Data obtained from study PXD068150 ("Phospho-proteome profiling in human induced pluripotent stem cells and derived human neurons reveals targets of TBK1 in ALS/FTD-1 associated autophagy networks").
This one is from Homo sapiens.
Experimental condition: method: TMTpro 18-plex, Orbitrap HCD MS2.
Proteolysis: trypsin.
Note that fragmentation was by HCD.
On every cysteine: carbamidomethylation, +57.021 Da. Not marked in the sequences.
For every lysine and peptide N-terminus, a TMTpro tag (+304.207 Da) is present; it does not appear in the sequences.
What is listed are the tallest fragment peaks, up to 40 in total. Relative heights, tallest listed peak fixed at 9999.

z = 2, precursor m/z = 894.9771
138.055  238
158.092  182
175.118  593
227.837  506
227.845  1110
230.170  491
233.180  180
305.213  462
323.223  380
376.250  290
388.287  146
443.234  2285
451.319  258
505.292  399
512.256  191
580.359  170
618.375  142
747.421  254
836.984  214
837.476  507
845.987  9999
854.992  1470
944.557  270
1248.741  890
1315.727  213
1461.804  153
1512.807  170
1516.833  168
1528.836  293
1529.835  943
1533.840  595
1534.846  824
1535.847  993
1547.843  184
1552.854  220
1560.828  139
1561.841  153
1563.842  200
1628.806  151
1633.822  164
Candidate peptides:
1) AEIEKS(ph)PGGGR, almost certain
Elemental formula: C61[13C]14H128N17[15N]4O26P
Explained intensity: 59%
From protein: Telomerase-binding protein EST1A (SMG6, Q86US8)
Protein positions: 198-208
Taxon: Homo sapiens
Observed mass: 1787.940 Da
Matched peaks: 158.092: y1-NH3, 175.118: y1, 305.213: whole tag, 376.250: b1, 443.234: y5, 505.292: b2, 512.256: y6-H3PO4, 618.375: b3, 747.421: b4, 845.987: p-H3PO4 2+, 944.557: y7-H3PO4, 1248.741: b6-H3PO4, 1315.727: y10-H3PO4